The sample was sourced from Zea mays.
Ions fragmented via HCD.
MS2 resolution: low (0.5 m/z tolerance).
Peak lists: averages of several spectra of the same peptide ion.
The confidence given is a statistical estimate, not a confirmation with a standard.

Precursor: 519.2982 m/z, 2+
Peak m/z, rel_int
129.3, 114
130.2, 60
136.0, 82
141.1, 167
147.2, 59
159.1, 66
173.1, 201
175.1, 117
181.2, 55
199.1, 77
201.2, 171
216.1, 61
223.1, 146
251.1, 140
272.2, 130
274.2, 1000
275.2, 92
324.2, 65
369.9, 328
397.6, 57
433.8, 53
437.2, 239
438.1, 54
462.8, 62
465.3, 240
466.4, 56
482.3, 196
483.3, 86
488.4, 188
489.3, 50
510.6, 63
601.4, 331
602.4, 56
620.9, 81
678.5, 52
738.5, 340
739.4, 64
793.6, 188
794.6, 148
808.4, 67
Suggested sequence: LWHIVDVR
Est. probability: 99%
Modifications: none
Calculated monoisotopic mass: 1036.5818 Da
Cleavages seen: 6 of 7
Residues the ladder does not order: V5-D6
Fragment assignments: 274.2 [y2+], 738.5 [y6+], 601.4 [y5+], 369.9 [y6++], 437.2 [b3+], 488.4 [y4+], 272.2 [a2+], 175.1 [y1+], 159.1 [imm. W], 739.4 [y6+ isotope], 462.8 [y7++], 602.4 [y5+ isotope], 438.1 [b3+ isotope], 489.3 [y4+ isotope]